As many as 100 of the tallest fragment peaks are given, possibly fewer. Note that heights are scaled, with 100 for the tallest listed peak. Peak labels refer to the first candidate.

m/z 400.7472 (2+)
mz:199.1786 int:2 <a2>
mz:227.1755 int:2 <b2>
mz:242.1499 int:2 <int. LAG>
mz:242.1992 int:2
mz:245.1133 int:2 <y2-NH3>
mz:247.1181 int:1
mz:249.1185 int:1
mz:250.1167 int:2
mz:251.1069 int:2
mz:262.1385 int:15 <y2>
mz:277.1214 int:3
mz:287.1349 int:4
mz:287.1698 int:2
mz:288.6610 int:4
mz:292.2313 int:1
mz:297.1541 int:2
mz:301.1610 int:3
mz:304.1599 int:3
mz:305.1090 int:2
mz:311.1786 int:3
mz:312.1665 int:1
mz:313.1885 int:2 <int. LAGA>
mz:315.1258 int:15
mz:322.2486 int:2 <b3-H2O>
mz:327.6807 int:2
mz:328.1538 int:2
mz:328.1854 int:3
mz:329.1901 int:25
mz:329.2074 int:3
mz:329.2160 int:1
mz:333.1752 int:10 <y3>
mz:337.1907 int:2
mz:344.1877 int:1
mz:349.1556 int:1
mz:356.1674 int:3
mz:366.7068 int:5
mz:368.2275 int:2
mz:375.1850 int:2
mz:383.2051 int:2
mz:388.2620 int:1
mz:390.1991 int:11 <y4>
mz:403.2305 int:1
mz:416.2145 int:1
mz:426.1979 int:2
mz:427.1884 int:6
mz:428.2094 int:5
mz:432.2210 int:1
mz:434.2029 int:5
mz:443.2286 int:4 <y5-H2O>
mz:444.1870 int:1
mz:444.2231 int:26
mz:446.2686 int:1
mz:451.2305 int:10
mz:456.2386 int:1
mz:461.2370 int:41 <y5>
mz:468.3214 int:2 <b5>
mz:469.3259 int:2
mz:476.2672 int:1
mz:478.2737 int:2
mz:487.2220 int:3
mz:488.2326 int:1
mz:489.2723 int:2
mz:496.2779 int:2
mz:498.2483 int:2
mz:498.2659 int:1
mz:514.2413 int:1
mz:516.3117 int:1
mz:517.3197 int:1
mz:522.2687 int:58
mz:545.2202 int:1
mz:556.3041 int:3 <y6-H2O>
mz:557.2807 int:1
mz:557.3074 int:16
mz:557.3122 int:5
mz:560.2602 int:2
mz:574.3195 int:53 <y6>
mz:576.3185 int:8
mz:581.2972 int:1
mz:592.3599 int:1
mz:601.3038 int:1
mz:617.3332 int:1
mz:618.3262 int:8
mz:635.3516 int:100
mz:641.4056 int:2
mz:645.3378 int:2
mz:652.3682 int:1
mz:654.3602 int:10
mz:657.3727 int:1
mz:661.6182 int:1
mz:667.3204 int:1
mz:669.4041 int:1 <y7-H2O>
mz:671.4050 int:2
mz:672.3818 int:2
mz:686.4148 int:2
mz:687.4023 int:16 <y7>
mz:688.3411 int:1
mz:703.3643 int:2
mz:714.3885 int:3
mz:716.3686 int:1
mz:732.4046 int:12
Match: LLLAGADK, very strong, 99%
Elemental formula: C36H65N9O11
Monoisotopic mass: 799.4804 Da
Precursor error: -0.6 ppm
Cleavages seen: 6 of 7
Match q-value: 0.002
Source protein: Imidazole glycerol phosphate synthase subunit HisF (hisF, B8GW15)
Organism: Caulobacter vibrioides

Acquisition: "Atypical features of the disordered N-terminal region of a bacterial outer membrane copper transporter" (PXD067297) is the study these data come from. Sample source (organism): Caulobacter vibrioides NA1000. Experimental condition: strain: NA1000; medium: PYE. Proteins were proteolysed with trypsin. MS instrument: timsTOF Pro.